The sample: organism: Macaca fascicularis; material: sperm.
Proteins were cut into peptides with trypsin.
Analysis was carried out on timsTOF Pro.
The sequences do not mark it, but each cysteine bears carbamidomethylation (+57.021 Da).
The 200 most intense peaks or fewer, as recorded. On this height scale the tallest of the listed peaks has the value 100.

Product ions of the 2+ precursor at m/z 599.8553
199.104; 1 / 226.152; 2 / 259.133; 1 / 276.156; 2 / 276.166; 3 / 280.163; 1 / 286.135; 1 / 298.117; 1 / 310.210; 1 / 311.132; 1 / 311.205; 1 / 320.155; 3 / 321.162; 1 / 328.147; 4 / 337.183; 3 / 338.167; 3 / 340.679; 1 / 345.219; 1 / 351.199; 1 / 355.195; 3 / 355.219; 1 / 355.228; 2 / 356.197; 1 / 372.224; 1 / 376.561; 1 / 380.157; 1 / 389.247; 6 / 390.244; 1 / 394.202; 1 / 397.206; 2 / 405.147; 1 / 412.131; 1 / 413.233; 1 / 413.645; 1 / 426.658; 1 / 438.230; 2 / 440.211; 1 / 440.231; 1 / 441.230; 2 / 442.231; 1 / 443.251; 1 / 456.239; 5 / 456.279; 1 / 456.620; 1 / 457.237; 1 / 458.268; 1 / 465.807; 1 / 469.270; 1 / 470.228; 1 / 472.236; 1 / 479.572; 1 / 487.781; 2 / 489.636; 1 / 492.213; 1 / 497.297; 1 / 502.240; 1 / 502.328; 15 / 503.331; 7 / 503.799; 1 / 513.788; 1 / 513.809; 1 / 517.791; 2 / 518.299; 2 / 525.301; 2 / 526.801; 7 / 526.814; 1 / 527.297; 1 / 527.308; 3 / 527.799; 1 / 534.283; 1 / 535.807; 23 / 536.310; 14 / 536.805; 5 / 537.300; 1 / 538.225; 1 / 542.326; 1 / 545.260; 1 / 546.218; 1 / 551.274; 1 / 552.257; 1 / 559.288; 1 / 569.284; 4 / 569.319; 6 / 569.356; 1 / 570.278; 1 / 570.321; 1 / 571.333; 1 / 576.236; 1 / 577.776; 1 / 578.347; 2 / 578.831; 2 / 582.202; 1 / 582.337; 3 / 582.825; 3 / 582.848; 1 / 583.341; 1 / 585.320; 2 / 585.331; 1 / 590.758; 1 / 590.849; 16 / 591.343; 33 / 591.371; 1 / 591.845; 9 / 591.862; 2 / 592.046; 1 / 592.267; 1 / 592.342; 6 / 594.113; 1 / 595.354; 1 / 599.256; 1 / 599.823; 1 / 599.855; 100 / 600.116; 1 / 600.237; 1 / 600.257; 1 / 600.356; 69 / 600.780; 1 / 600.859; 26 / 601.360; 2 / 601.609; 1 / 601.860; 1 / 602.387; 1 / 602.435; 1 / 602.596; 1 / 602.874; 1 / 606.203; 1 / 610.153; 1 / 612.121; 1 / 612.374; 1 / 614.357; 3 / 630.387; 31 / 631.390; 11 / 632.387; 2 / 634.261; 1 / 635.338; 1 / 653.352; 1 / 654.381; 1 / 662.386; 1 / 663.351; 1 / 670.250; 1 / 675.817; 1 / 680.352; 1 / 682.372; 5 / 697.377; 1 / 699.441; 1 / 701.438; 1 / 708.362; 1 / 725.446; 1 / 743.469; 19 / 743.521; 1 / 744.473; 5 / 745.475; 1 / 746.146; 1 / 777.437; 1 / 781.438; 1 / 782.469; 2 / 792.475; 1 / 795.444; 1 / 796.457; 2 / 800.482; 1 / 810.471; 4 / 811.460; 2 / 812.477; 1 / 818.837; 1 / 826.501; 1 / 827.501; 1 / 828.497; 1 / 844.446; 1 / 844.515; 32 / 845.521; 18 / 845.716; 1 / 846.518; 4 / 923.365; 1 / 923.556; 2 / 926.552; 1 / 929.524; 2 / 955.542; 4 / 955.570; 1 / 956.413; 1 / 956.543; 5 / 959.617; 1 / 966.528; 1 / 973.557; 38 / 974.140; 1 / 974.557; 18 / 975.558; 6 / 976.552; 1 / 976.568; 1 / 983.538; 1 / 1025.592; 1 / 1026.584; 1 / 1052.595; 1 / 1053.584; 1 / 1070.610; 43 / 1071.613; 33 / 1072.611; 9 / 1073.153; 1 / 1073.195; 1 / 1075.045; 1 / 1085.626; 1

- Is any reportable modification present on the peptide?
  The answer is no.

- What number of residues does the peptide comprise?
  A total of 10 residues.

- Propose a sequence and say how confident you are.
  KPETIQLITR
Confidence in the match: very strong, 99%
Also possible: none found

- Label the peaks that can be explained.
  226.15 b2, 259.13 y2-NH3, 276.16 b5-H2O++, 276.17 y2, 328.15 internal PET, 337.18 b3-H2O, 338.17 b3-NH3, 340.68 b6-NH3++, 355.20 b3, 355.23 internal IQL, 356.20 b3 M+1, 372.22 y3-NH3, 389.25 y3, 438.23 b4-H2O, 441.23 internal PETI, 442.23 internal PETI M+1, 456.24 b4, 456.28 internal TIQL, 472.24 internal ETIQ, 502.33 y4, 503.33 y4 M+1, 503.80 b9-H2O++, 526.80 y9-H2O++, 527.31 y9-H2O++ M+1, 535.81 y9++, 536.31 y9++ M+1, 569.28 internal PETIQ, 569.32 b5, 570.32 b5 M+1, 590.85 p-H2O++, 591.34 p-NH3++, 591.85 p-NH3++ M+1, 599.86 p++, 612.37 y5-H2O, 630.39 y5, 631.39 y5 M+1, 632.39 y5 M+2, 680.35 b6-NH3, 682.37 internal PETIQL, 697.38 b6, 743.47 y6, 744.47 y6 M+1, 745.48 y6 M+2, 782.47 a7, 810.47 b7, 826.50 y7-H2O, 827.50 y7-H2O M+1, 828.50 y7-H2O M+2, 844.52 y7, 845.52 y7 M+1, 846.52 y7 M+2, 923.56 b8, 955.54 y8-H2O, 956.54 y8-NH3, 973.56 y8, 974.56 y8 M+1, 975.56 y8 M+2, 976.57 y8 M+3, 1052.60 y9-H2O, 1053.58 y9-NH3, 1070.61 y9, 1071.61 y9 M+1, 1072.61 y9 M+2

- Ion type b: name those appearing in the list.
  b2, b3, b4, b5, b6, b7 and b8.

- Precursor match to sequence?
  Calculation gives m/z 599.8613, hence an error of -10.1 ppm.

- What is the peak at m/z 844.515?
  m/z: 844.515 | Ion: y7 | Description: the last 7 residues (TIQLITR), charge 1+

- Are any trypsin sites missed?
  None were missed.